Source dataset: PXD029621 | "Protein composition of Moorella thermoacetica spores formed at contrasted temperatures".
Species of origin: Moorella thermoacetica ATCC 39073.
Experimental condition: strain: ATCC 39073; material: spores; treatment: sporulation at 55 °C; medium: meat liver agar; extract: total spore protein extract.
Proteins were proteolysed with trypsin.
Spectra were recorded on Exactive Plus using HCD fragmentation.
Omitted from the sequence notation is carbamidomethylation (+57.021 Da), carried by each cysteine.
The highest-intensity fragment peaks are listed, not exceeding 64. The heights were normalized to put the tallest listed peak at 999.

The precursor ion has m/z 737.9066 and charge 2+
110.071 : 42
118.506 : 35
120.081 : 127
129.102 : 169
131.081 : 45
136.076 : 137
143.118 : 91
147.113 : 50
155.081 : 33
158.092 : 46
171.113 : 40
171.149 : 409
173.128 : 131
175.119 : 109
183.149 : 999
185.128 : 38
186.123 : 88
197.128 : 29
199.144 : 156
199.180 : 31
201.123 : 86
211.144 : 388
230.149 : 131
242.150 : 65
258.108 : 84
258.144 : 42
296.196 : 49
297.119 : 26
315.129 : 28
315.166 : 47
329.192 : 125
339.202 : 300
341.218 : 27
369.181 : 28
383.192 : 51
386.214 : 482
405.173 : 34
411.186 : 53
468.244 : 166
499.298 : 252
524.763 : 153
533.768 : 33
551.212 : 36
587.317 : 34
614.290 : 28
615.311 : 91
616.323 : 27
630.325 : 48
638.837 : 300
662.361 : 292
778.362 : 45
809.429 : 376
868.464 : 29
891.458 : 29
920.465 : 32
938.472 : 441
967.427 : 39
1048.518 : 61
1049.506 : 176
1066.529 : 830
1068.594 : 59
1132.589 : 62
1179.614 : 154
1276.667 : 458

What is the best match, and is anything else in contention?
VVPIQEFYLGPGR
Conf.: confident, 99%

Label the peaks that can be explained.
internal PI-CO	183.149
y9	1066.529
y4	386.214
y11	1276.667
y8	938.472
a2	171.149
internal PI	211.144
y7	809.429
internal PIQ	339.202
y11^2	638.837
y6	662.361
y5	499.298
y9-NH3	1049.506
internal PIQE	468.244
b2	199.144
y10	1179.614
y9-H2O^2	524.763
immonium Y	136.076
immonium F	120.081
y3	329.192
y1	175.119
internal LG-CO	143.118
internal PIQEF	615.311
internal QE	258.108
internal IQ	242.150
y9-H2O	1048.518
b3	296.196
y11-NH3^2	630.325
y1-NH3	158.092
internal LG	171.113
internal QEF	405.173
y9^2	533.768
internal GP	155.081
y8-H2O	920.465
internal VP	197.128

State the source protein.
Xanthine dehydrogenase, FAD binding subunit (Moth_1959, Q2RH32), residues 145 to 157 (other genes whose proteins hold it: 1).

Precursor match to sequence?
Referenced to the computed m/z of 737.9063, the error is +0.4 ppm.

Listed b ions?
b2 and b3.

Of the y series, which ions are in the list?
y1, y3, y4, y5, y6, y7, y8, y9, y10 and y11.